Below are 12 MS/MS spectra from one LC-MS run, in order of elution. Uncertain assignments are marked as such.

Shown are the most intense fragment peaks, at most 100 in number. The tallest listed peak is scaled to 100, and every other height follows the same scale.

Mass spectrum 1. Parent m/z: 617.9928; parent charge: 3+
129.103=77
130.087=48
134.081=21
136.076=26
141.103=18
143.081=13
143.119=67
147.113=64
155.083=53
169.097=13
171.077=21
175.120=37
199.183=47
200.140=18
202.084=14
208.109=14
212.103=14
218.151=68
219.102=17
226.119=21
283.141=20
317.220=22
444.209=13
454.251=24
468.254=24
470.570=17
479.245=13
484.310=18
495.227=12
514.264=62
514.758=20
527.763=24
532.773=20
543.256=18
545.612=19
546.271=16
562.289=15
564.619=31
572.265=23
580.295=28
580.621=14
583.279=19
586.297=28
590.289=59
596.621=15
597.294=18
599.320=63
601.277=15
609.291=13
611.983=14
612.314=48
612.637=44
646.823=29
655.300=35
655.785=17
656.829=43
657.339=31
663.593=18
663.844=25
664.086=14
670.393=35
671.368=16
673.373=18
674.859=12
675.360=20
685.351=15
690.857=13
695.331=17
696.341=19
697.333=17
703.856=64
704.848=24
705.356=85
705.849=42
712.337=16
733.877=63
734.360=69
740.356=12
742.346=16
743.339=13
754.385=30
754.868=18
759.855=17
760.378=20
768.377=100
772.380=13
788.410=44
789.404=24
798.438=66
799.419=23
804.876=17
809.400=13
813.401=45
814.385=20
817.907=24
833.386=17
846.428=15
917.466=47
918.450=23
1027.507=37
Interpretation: IIK(me)DGEQHEDLNEVAK - likely; else IIKD(me)GEQHEDLNEVAK - unlikely
Observed mass: 1850.957 Da
Marked peaks for the first candidate: [(129.103, "y1-H2O"), (130.087, "y1-NH3"), (147.113, "y1"), (199.183, "a2"), (200.140, "y2-H2O"), (218.151, "y2"), (317.220, "y3"), (444.209, "int(K(me)DGE)"), (468.254, "b8++"), (484.310, "b4"), (495.227, "y13+++"), (527.763, "y9++"), (532.773, "b9++"), (580.295, "y15+++"), (583.279, "y10-NH3++"), (590.289, "b10++"), (611.983, "precursor-H2O+++"), (612.314, "precursor-NH3+++"), (646.823, "b11++"), (695.331, "b12-NH3++"), (703.856, "b12++"), (742.346, "y13++"), (759.855, "b13-NH3++"), (768.377, "b13++"), (788.410, "y7"), (798.438, "b7"), (804.876, "y14-NH3++"), (809.400, "b14-NH3++"), (813.401, "y14++"), (817.907, "b14++"), (917.466, "y8")]

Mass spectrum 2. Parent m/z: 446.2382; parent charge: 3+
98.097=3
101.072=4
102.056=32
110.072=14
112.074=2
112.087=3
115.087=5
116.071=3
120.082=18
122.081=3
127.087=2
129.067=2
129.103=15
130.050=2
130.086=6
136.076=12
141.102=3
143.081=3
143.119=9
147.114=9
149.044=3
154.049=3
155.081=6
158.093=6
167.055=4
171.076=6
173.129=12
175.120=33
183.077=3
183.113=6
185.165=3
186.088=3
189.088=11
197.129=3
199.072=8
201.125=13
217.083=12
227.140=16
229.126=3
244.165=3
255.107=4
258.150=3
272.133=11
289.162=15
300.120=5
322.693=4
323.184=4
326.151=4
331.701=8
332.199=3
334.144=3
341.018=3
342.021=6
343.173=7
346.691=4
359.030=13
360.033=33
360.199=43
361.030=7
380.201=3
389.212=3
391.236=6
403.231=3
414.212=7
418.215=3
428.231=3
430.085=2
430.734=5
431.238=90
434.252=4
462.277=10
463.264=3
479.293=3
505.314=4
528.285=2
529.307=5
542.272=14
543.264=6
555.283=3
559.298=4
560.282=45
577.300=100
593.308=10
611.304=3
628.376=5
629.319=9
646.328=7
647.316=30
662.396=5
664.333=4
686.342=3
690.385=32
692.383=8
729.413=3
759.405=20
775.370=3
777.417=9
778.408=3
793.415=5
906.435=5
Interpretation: SK(me2)FADLSEAANR - probable
Monoisotopic mass: 1335.6783 Da | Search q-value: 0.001 | Observed mass: 1335.693 Da
Marked peaks: [(102.056, "imm. E"), (112.087, "imm. R-NH3"), (115.087, "int(AA-CO)"), (120.082, "imm. F"), (143.081, "int(AA)"), (158.093, "y1-NH3"), (173.129, "int(LS-CO)"), (175.120, "y1"), (183.113, "int(LS-H2O)"), (186.088, "int(AN)"), (189.088, "int(SE-CO)"), (199.072, "int(SE-H2O)"), (201.125, "int(LS)"), (217.083, "int(SE)"), (227.140, "b2-NH3"), (244.165, "b2"), (289.162, "y2"), (334.144, "int(FAD)"), (343.173, "y3-NH3"), (360.199, "y3"), (389.212, "b7++"), (391.236, "b3"), (414.212, "y4-NH3"), (431.238, "y4"), (462.277, "b4"), (542.272, "y5-H2O"), (560.282, "y5"), (577.300, "b5"), (647.316, "y6"), (690.385, "b6"), (759.405, "b7-H2O"), (777.417, "b7")]

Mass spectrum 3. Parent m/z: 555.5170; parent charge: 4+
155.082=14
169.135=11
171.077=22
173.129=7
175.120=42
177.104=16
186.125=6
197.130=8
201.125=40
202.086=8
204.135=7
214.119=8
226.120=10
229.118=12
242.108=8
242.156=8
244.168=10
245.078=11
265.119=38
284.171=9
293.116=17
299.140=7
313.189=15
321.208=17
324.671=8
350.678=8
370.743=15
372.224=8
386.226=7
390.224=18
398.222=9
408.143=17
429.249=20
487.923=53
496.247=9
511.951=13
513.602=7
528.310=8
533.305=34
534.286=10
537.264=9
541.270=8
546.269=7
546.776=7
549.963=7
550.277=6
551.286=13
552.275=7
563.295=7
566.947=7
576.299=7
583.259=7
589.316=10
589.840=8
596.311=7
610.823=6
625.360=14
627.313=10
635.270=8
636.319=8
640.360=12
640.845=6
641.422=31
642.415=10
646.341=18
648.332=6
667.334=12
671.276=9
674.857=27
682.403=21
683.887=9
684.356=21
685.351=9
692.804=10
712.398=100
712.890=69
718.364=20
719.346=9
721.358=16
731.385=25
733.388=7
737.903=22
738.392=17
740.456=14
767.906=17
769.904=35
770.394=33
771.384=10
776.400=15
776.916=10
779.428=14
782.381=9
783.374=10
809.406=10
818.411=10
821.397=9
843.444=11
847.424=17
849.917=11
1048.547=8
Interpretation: YEDIC(cam)PSTHNM(ox)DVPNIK(me)R - likely
Observed mass: 2218.039 Da
Marked peaks: [(175.120, "y1"), (265.119, "a2"), (293.116, "b2"), (321.208, "y5++"), (370.743, "y6++"), (408.143, "b3"), (513.602, "y13+++"), (550.277, "y9-NH3++"), (566.947, "y14+++"), (641.422, "y5"), (721.358, "y12++"), (737.903, "y13-CH4SO++"), (769.904, "y13++"), (849.917, "y14++")]

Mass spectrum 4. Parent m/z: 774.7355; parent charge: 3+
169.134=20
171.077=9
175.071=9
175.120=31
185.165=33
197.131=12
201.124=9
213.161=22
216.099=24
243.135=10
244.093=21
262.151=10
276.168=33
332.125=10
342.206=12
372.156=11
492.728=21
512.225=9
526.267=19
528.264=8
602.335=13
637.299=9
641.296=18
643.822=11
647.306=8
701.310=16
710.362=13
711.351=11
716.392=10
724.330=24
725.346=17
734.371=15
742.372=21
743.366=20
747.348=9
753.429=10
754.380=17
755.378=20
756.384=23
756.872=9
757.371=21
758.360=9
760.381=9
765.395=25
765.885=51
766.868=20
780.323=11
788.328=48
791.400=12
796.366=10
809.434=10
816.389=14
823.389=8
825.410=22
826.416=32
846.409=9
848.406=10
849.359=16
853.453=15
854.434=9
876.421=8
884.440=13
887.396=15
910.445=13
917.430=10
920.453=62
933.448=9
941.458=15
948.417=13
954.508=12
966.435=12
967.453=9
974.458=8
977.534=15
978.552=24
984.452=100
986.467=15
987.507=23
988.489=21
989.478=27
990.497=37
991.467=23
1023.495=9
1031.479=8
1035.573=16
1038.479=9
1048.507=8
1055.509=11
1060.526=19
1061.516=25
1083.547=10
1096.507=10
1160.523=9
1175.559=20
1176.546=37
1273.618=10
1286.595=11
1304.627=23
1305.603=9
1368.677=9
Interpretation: LVEVNGENVEK(fo)ETHQQVVSR - unlikely
Observed mass: 2321.185 Da
Marked peaks: [(175.120, "y1"), (185.165, "a2"), (213.161, "b2"), (262.151, "y2"), (342.206, "b3"), (716.392, "y6"), (734.371, "y12++"), (791.400, "y13++"), (853.453, "y7"), (884.440, "y15++"), (941.458, "y16++"), (954.508, "b9"), (1055.509, "y18++"), (1083.547, "b10"), (1368.677, "b12")]

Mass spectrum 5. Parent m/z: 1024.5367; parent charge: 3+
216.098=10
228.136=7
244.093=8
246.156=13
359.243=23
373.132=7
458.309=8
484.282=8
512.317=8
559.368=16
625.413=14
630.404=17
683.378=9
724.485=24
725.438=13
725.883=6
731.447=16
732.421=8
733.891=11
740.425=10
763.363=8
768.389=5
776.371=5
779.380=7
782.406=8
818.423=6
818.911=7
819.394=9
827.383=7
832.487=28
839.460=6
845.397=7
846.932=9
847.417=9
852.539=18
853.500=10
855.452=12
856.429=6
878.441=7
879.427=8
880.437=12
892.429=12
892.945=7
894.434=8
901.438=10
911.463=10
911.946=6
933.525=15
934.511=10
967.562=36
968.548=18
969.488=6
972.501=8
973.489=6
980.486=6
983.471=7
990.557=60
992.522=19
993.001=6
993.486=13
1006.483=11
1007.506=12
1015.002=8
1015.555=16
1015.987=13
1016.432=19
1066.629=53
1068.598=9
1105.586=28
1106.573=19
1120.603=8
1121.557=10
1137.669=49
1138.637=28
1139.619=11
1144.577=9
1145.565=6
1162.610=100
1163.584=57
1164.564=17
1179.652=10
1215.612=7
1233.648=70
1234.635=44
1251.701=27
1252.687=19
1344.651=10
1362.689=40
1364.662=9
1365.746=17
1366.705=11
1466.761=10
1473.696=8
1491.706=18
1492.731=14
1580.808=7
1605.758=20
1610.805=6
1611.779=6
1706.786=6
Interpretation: NIGAK(me2)LVQDVANNTNEEAGDGTTTATVLAR - probable
Monoisotopic mass: 3070.5531 Da | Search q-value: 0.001 | Observed mass: 3070.588 Da
Marked peaks: [(216.098, "int(NT)"), (228.136, "b2"), (244.093, "int(QD)"), (246.156, "y2"), (359.243, "y3"), (458.309, "y4"), (484.282, "b9++"), (512.317, "b5"), (625.413, "b6"), (630.404, "y6"), (683.378, "b13++"), (724.485, "b7"), (731.447, "y7"), (733.891, "b14++"), (782.406, "b15-NH3++"), (832.487, "y8"), (845.397, "y17-NH3++"), (846.932, "b16-NH3++"), (852.539, "b8"), (855.452, "b16++"), (911.463, "b17-NH3++"), (933.525, "y9"), (967.562, "b9"), (990.557, "y10"), (1066.629, "b10"), (1105.586, "y11"), (1137.669, "b11"), (1144.577, "y12-H2O"), (1145.565, "y12-NH3"), (1162.610, "y12"), (1215.612, "y13-H2O"), (1233.648, "y13"), (1251.701, "b12"), (1344.651, "y14-H2O"), (1362.689, "y14"), (1365.746, "b13"), (1473.696, "y15-H2O"), (1491.706, "y15"), (1580.808, "b15"), (1605.758, "y16"), (1706.786, "y17")]

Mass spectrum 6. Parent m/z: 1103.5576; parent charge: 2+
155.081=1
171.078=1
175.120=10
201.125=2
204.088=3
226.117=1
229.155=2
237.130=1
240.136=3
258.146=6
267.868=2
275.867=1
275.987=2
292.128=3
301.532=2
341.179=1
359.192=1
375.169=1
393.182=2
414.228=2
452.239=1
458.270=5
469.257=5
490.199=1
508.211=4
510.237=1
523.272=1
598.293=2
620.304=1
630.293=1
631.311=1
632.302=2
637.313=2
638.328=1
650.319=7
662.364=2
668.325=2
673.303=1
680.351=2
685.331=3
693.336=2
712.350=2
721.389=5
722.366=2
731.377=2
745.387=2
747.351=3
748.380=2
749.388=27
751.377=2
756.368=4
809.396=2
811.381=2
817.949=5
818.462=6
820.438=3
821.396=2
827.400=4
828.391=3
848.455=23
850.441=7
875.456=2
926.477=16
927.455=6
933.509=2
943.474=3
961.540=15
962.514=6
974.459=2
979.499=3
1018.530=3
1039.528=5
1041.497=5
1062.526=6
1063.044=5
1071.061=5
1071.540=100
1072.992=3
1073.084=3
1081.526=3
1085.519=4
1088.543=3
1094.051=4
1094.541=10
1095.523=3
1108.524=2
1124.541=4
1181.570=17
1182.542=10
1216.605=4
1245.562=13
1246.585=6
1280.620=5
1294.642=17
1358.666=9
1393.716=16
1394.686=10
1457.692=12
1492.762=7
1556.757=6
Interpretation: AGYTDK(me)VVIGM(ox)DVAASEFFR - probable
Monoisotopic mass: 2205.0776 Da | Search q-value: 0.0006 | Observed mass: 2205.101 Da
Marked peaks: [(175.120, "y1"), (292.128, "b3"), (359.192, "int(TDK(me))"), (375.169, "b4-H2O"), (393.182, "b4"), (469.257, "y3"), (490.199, "b5-H2O"), (508.211, "b5"), (598.293, "y4"), (632.302, "b6-H2O"), (650.319, "b6"), (685.331, "y5"), (721.389, "a7"), (731.377, "b7-H2O"), (749.388, "b7"), (756.368, "y6"), (809.396, "y7-H2O"), (827.400, "y7"), (848.455, "b8"), (926.477, "y8"), (961.540, "b9"), (1039.528, "y18++"), (1041.497, "y9"), (1094.541, "precursor-H2O++"), (1124.541, "y10-CH4SO"), (1181.570, "y11-CH4SO"), (1245.562, "y11"), (1280.620, "b12"), (1294.642, "y12-CH4SO"), (1358.666, "y12"), (1393.716, "y13-CH4SO"), (1457.692, "y13"), (1556.757, "y14")]

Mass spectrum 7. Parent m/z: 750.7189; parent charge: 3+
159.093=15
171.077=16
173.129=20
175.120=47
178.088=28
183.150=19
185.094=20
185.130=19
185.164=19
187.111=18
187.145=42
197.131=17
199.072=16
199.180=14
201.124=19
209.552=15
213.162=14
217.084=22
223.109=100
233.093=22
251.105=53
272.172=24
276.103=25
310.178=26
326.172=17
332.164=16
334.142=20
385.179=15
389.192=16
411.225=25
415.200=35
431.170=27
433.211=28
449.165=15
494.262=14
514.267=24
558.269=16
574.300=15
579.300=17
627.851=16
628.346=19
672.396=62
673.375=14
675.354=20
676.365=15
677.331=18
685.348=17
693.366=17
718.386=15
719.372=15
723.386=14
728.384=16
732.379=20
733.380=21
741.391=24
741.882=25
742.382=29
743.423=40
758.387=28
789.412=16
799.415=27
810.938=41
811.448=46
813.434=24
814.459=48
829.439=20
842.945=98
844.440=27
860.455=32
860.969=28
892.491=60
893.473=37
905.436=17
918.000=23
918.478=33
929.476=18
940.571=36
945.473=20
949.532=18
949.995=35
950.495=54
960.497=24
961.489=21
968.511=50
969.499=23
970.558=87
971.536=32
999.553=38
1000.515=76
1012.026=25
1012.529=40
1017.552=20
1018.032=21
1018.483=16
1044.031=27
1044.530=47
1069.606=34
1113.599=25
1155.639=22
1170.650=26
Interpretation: YSTDVSVDEVK(me)ALASLM(ox)TYK - likely
Observed mass: 2249.135 Da
Marked peaks: [(223.109, "a2"), (233.093, "b2-H2O"), (251.105, "b2"), (310.178, "y2"), (334.142, "b3-H2O"), (411.225, "y3"), (449.165, "b4-H2O"), (494.262, "y4-CH4SO"), (558.269, "y4"), (627.851, "y11++"), (628.346, "y11++ 13C"), (741.391, "y13-NH3++"), (758.387, "y6"), (799.415, "y14++"), (842.945, "y15++"), (892.491, "y16++"), (918.000, "y17-CH4SO++"), (949.532, "y9-CH4SO"), (949.995, "y17++"), (950.495, "y17++ 13C"), (1000.515, "y18++"), (1044.031, "y19++"), (1044.530, "y19++ 13C"), (1155.639, "y10")]

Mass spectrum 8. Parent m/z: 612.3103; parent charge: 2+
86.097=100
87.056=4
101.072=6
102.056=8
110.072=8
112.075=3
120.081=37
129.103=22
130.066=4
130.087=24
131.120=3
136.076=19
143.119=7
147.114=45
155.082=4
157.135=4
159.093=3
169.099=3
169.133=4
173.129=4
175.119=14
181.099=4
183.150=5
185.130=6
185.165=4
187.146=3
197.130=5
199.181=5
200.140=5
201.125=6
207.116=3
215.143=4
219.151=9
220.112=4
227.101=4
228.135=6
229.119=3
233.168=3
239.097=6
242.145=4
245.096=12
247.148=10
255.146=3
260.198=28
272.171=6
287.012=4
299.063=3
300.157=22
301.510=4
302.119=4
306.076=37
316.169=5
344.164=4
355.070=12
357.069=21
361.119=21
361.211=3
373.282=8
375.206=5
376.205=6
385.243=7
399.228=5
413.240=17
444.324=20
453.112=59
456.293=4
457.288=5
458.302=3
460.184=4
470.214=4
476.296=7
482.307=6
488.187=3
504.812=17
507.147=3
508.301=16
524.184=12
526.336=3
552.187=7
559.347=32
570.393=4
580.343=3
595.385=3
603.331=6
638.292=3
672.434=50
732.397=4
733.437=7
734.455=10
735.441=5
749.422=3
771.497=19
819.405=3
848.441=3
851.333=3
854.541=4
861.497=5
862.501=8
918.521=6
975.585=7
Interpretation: C(triox)GPM(ox)VLDALIK - probable
Monoisotopic mass: 1222.5937 Da | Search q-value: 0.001 | Observed mass: 1222.606 Da
Marked peaks: [(86.097, "imm. L/I"), (129.103, "y1-H2O"), (130.087, "y1-NH3"), (147.114, "y1"), (155.082, "int(GP)"), (157.135, "int(AL-CO)"), (185.130, "int(AL)"), (201.125, "int(LD-CO)"), (229.119, "int(LD)"), (245.096, "int(PM(ox))"), (260.198, "y2"), (300.157, "int(LDA)"), (302.119, "int(GPM(ox))"), (306.076, "b3"), (344.164, "int(PM(ox)V)"), (373.282, "y3"), (399.228, "int(VLDA)"), (413.240, "int(LDAL)"), (444.324, "y4"), (453.112, "b4"), (476.296, "y9-CH4SO++"), (508.301, "y9++"), (524.184, "a5"), (552.187, "b5"), (559.347, "y5"), (672.434, "y6"), (771.497, "y7"), (851.333, "b8"), (854.541, "y8-CH4SO"), (918.521, "y8")]

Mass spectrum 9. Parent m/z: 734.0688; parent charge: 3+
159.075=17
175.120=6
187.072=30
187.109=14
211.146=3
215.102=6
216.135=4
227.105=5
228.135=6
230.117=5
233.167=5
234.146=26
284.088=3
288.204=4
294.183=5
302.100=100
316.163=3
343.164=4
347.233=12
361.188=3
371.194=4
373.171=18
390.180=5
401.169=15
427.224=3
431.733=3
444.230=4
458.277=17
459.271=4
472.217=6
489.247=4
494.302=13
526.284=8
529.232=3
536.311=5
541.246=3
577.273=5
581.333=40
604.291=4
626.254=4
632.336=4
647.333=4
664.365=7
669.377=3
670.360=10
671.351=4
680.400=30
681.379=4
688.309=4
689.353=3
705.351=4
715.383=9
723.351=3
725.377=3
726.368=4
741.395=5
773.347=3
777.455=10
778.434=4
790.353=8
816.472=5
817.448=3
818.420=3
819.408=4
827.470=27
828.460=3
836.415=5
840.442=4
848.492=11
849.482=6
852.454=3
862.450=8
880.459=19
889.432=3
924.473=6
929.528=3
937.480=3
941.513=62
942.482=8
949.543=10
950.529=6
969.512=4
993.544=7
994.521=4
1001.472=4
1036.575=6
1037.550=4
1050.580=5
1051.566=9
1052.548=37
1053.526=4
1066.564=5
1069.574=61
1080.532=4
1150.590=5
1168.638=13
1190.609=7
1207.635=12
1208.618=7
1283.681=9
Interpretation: GLKM(diox)AVTFIGNSTAIQELFK - probable
Monoisotopic mass: 2199.1609 Da | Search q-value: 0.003 | Observed mass: 2199.185 Da
Marked peaks: [(294.183, "y2"), (431.733, "b8-H2O++"), (444.230, "b4-H2O"), (536.311, "y4"), (632.336, "b6"), (647.333, "y5-NH3"), (664.365, "y5"), (715.383, "b7-H2O"), (725.377, "y13-H2O++"), (777.455, "y6"), (848.492, "y7"), (862.450, "b8-H2O"), (880.459, "b8"), (942.482, "y17-H2O++"), (949.543, "y8"), (993.544, "b9"), (1036.575, "y9"), (1050.580, "b10"), (1150.590, "y10"), (1190.609, "y11-NH3"), (1207.635, "y11")]

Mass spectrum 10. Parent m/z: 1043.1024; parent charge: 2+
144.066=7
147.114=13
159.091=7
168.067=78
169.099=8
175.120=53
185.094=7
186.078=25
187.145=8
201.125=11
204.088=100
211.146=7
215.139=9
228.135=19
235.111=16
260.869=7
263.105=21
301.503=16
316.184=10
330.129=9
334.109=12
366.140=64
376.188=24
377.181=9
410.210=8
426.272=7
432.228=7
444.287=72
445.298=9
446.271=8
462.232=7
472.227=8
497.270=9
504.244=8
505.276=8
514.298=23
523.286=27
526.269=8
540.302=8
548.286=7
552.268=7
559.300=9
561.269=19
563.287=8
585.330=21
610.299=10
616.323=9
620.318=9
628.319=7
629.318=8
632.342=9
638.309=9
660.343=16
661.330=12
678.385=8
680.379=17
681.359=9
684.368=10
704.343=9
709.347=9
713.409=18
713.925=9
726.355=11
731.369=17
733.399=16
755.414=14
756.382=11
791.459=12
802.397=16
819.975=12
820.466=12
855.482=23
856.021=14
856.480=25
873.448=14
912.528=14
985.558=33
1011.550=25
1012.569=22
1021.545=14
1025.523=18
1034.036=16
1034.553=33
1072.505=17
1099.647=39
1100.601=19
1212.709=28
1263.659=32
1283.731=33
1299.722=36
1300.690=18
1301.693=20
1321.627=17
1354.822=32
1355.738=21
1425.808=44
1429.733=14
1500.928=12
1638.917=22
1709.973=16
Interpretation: DFLAGGVAAAISK(me2)TAVAPIER - probable
Monoisotopic mass: 2084.1630 Da | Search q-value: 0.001 | Observed mass: 2084.190 Da
Marked peaks: [(175.120, "y1"), (228.135, "int(GVA)"), (235.111, "a2"), (263.105, "b2"), (376.188, "b3"), (497.270, "y4-NH3"), (504.244, "b5"), (514.298, "y4"), (561.269, "b6"), (585.330, "y5"), (632.342, "a7"), (660.343, "b7"), (731.369, "b8"), (791.459, "y16++"), (802.397, "b9"), (819.975, "y17++"), (855.482, "y18++"), (856.480, "y8"), (873.448, "b10"), (985.558, "y20++"), (1099.647, "y10"), (1212.709, "y11"), (1354.822, "y13"), (1709.973, "y18")]

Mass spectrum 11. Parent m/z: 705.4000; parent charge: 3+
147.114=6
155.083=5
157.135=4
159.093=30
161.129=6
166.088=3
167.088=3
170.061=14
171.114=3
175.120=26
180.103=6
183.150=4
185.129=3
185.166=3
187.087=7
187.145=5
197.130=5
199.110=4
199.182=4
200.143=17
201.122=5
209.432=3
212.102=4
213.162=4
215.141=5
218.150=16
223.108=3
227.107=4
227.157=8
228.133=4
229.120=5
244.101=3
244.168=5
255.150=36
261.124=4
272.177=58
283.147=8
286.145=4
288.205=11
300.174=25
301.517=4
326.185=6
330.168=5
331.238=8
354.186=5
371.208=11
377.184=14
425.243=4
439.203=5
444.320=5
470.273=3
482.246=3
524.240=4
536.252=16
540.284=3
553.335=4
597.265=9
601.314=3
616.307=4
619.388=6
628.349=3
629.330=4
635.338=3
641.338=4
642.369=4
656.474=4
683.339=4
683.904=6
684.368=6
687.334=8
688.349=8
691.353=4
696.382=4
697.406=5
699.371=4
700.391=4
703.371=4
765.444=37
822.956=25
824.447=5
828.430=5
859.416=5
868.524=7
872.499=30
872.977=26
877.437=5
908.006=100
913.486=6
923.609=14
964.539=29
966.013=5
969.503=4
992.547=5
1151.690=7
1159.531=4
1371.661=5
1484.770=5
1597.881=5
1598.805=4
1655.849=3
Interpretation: no confident match
Observed mass: 2113.178 Da

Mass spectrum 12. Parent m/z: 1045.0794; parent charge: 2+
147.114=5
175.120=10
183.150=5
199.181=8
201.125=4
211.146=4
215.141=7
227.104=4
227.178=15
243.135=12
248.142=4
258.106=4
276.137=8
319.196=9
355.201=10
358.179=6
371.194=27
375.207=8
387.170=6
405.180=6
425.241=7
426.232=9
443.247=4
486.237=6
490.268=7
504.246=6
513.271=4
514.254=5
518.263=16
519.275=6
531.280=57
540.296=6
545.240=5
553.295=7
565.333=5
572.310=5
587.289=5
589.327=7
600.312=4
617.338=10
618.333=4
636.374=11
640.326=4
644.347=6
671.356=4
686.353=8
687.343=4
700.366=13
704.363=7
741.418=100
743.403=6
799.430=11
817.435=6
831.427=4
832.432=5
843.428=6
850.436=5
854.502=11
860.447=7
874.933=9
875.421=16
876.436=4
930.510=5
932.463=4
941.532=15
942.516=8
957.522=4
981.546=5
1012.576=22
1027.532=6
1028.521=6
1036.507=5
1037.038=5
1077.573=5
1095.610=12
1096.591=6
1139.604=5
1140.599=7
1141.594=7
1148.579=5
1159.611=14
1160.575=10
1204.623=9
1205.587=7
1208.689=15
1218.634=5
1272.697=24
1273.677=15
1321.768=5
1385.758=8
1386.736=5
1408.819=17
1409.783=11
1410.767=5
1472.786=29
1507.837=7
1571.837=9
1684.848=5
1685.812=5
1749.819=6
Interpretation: LEQFVSILM(ox)ASIPLPDK(me)AS - probable
Monoisotopic mass: 2088.1177 Da | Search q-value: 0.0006 | Observed mass: 2088.144 Da
Marked peaks: [(183.150, "int(IP-CO)"), (199.181, "int(IL-CO)"), (201.125, "int(SI)"), (211.146, "int(IP)"), (215.141, "a2"), (227.178, "int(IL)"), (243.135, "b2"), (248.142, "int(QF-CO)"), (276.137, "int(QF)"), (319.196, "y3"), (355.201, "int(PDK(me))"), (371.194, "b3"), (375.207, "int(QFV)"), (387.170, "int(EQF-H2O)"), (405.180, "int(EQF)"), (490.268, "a4"), (504.246, "int(EQFV)"), (513.271, "y5-H2O"), (514.254, "y5-NH3"), (518.263, "b4"), (531.280, "y5"), (565.333, "int(PLPDK(me))"), (600.312, "b5-NH3"), (617.338, "b5"), (636.374, "int(PLPDK(me)A)"), (686.353, "b6-H2O"), (687.343, "b6-NH3"), (704.363, "b6"), (741.418, "y7"), (799.430, "b7-H2O"), (817.435, "b7"), (854.502, "y8"), (941.532, "y9"), (1012.576, "y10"), (1077.573, "b9"), (1095.610, "y11-CH4SO"), (1141.594, "y11-H2O"), (1159.611, "y11"), (1208.689, "y12-CH4SO"), (1272.697, "y12"), (1385.758, "y13"), (1408.819, "y14-CH4SO"), (1472.786, "y14")]

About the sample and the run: The analysed material came from Homo sapiens. FFPE sections deparaffinized (xylene, ethanol series), lysed/reduced/alkylated at 99°C, trypsin digested, C18 desalted; EASY-nLC 1200 C18 75 min gradient on Q Exactive HF-X, DDA, HCD. Recorded for this sample: material: kidney biopsy, formalin-fixed paraffin-embedded; clinical group: focal segmental glomerulosclerosis (children). The proteins were cleaved with trypsin. Dissociation method: HCD.